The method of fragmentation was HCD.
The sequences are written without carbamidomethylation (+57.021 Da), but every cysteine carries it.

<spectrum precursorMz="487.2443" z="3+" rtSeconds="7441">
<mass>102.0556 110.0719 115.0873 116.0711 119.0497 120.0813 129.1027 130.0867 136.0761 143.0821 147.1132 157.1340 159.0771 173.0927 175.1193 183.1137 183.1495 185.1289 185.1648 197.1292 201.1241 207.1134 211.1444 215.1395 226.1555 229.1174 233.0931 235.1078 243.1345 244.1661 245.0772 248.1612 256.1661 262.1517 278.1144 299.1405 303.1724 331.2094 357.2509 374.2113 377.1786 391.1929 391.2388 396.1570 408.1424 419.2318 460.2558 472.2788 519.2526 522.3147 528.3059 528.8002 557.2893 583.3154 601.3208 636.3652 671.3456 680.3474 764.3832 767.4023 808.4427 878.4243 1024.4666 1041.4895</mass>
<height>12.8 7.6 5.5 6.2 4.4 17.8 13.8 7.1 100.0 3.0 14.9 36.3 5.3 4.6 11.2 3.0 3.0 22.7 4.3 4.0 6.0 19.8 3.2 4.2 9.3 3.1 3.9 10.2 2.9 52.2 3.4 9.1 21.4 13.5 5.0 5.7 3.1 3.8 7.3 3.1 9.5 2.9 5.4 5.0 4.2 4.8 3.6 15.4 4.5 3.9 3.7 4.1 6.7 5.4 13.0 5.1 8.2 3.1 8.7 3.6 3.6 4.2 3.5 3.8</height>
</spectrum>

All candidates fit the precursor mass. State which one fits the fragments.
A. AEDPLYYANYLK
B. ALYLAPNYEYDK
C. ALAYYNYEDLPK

Candidate C.

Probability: 0.99
Fragment matches:
mz,ion
136.0761,imm(Y)
244.1661,y2
157.1340,a2
185.1289,b2
256.1661,b3
207.1134,int AY-CO
472.2788,y4
147.1132,y1
129.1027,y1-H2O
601.3208,y5
102.0556,imm(E)
235.1078,int AY
226.1555,y2-H2O
764.3832,y6
357.2509,y3
130.0867,y1-NH3
201.1241,int DL-CO
583.3154,y5-H2O
278.1144,int YN
419.2318,b4
408.1424,int YED
878.4243,y7
1041.4895,y8
1024.4666,y8-NH3
245.0772,int ED
211.1444,int LP
229.1174,int DL
183.1495,int LP-CO